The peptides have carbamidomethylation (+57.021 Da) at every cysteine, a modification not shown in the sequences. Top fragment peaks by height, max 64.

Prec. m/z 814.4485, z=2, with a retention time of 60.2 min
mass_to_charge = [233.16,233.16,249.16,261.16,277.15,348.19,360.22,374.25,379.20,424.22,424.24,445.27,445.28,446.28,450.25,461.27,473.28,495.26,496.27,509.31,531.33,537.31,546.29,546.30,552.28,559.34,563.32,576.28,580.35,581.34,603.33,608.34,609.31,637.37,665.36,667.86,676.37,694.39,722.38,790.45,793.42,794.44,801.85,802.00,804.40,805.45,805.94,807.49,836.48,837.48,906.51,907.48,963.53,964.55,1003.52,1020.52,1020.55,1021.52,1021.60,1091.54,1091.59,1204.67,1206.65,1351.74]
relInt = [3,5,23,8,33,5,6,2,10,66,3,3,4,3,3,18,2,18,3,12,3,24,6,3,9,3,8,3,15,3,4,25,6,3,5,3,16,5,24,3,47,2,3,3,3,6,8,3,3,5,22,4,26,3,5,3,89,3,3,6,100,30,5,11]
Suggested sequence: YLFIAGGIANFTNVK
Est. probability: 99%
Mods: none; Elemental formula: C78H118N18O20; Calculated mass: 1626.8770 Da; Explained intensity: 79%; Cleavages seen: 11 of 14; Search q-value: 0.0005; From protein: ATP citrate synthase (NEF87_000073, A0ABY6HKG4); Residues whose order the peaks leave open: Y1-L2, N13-K15
Fragment annotation:
a2	249.16
b2	277.15
y3	360.22
int. LFI	374.25
b3	424.22
y4	461.27
a4	509.31
b4	537.31
y11²⁺	546.29
a5	580.35
b5	608.34
a6	637.37
b6	665.36
y13-NH3²⁺	667.86
y13²⁺	676.37
a7	694.39
b7	722.38
y7	793.42
parent-H2O²⁺	805.45
parent-NH3²⁺	805.94
b9	906.51
y9	963.53
b10-NH3	1003.52
b10	1020.55
y11	1091.59
y12	1204.67
y13	1351.74

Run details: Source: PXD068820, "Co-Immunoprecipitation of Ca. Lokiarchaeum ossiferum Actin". The biological source of the sample is Candidatus Lokiarchaeum ossiferum. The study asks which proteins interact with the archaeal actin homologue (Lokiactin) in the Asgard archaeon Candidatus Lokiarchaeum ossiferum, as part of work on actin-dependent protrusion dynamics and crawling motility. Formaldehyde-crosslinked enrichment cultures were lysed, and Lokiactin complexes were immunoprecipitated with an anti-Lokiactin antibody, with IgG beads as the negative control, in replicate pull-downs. The sample: material: formaldehyde-crosslinked cell lysate; treatment: IgG beads (control); extract: immunoprecipitation, on-bead digest. Protein cleavage by trypsin. Instrument: timsTOF HT.